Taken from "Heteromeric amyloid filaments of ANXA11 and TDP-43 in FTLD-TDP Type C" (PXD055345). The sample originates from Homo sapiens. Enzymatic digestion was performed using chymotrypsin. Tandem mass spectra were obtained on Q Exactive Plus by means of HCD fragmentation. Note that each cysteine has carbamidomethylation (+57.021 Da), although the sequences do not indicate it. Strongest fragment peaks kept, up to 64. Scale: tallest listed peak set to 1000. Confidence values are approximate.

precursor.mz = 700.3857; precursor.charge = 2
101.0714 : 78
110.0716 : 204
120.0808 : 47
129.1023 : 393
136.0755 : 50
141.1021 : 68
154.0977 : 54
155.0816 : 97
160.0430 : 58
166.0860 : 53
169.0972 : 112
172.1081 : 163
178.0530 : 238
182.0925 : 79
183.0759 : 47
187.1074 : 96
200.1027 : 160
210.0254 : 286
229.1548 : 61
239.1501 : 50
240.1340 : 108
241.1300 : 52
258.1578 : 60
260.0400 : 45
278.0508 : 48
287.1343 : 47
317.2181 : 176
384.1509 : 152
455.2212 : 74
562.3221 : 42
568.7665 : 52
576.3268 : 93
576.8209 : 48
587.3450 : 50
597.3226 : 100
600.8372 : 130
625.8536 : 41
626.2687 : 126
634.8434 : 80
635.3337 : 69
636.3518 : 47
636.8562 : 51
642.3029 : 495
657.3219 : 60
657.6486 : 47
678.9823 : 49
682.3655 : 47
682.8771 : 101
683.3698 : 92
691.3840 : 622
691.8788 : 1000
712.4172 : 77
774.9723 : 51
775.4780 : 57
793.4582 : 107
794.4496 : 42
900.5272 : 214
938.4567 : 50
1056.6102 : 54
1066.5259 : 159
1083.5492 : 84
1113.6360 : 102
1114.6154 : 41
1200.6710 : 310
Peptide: QASGGVGERLQKGL (prob. 0.99)
PTMs: none; Chemical formula: C58H102N20O20; Cleavages seen: 7 of 13; Protein's organism: Homo sapiens; Residues whose order the peaks leave open: G5-V6, G7-Q11, K12-G13
Peak labels:
- 101.07: a(1)
- 172.11: a(2)
- 182.09: b(2)-H2O
- 183.08: b(2)-NH3
- 200.10: b(2)
- 287.13: b(3)
- 317.22: y(3)
- 384.15: b(5)-NH3
- 597.32: b(12)-H2O++
- 600.84: y(12)++
- 634.84: b(13)++
- 636.35: y(13)++
- 636.86: y(13)++ M+1
- 691.38: parent-H2O++
- 691.88: parent-NH3++
- 900.53: y(8)
- 938.46: b(10)-NH3
- 1056.61: y(10)
- 1066.53: b(11)-NH3
- 1083.55: b(11)
- 1113.64: y(11)
- 1200.67: y(12)